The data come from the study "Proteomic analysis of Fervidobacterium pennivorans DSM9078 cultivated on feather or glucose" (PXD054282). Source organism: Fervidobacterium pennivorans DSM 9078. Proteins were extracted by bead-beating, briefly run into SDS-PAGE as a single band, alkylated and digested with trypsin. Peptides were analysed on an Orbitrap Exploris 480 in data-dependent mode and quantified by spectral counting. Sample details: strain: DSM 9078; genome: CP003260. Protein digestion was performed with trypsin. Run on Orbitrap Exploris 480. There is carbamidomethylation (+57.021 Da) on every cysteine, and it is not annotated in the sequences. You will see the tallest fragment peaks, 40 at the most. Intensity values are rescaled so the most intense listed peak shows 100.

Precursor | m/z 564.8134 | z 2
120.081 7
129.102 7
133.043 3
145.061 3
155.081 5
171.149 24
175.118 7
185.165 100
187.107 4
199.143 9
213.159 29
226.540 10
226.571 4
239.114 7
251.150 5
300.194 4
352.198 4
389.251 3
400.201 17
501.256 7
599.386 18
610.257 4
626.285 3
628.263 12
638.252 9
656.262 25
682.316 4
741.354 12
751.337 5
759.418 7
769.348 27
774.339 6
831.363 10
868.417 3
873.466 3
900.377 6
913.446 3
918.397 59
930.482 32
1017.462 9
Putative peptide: VVGNCPILTR (99%)
Modified residues: only the fixed ones | Formula: C48H85N15O14S | Mass error: +0.1 ppm | Backbone bonds with an ion: 6 of 9 | Protein: Uncharacterized protein (Ferpe_1318, H9UD02) | Species: Fervidobacterium pennivorans | Precursor neutral mass: 1127.612 Da
Annotated peaks:
120.081 7 ?
129.102 7 ?
133.043 3 immonium C(cam)
145.061 3 ?
155.081 5 ?
171.149 24 a(2)
175.118 7 y(1)
185.165 100 ?
187.107 4 ?
199.143 9 b(2)
213.159 29 ?
226.540 10 ?
226.571 4 ?
239.114 7 ?
251.150 5 ?
300.194 4 y(5)^2+
352.198 4 b(4)-H2O
389.251 3 y(3)
400.201 17 ?
501.256 7 ?
599.386 18 y(5)
610.257 4 ?
626.285 3 ?
628.263 12 ?
638.252 9 ?
656.262 25 ?
682.316 4 ?
741.354 12 ?
751.337 5 ?
759.418 7 y(6)
769.348 27 ?
774.339 6 ?
831.363 10 ?
868.417 3 ?
873.466 3 y(7)
900.377 6 ?
913.446 3 y(8)-NH3
918.397 59 ?
930.482 32 y(8)
1017.462 9 ?